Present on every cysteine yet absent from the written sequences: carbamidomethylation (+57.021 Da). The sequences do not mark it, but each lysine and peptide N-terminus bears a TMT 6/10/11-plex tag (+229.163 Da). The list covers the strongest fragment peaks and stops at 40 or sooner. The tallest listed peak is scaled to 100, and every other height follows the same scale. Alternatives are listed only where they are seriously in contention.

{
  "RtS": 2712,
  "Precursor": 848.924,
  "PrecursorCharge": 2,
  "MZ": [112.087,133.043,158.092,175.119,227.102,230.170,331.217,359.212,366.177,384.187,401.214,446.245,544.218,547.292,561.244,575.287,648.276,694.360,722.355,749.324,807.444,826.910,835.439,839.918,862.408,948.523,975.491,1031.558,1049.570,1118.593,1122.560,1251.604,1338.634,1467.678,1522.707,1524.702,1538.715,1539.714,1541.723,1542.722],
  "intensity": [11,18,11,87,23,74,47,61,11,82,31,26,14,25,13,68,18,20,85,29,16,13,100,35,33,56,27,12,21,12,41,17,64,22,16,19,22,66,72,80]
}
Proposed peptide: ESEFLLTSCPER
Certainty: 0.99
Modifications: only the fixed ones
Theoretical neutral mass: 1695.8341 Da
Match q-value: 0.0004
Source protein: IgG receptor FcRn large subunit p51 (Fcgrt, P13599)
Neutral mass: 1695.833 Da
Peak annotations: 835.44 is b5; 175.12 is y1; 722.36 is b4; 384.19 is y3-NH3; 230.17 is whole tag; 575.29 is b3; 1338.63 is y11; 359.21 is b1; 948.52 is b6; 331.22 is a1; 1122.56 is y9; 839.92 is precursor-H2O++; 862.41 is y7; 401.21 is y3; 749.32 is y6; 975.49 is y8; 446.25 is b2; 547.29 is a3; 227.10 is internal-PE; 1049.57 is b7; 694.36 is a4; 648.28 is y5; 133.04 is imm C(cam); 1251.60 is y10; 807.44 is a5; 544.22 is y4-NH3; 561.24 is y4; 1118.59 is b8-H2O; 1031.56 is b7-H2O; 158.09 is y1-NH3; 112.09 is imm R-NH3

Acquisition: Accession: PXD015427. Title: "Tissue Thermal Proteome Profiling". Organism(s): Rattus norvegicus. The sample was digested using trypsin. Run on Q Exactive, fragmented with HCD.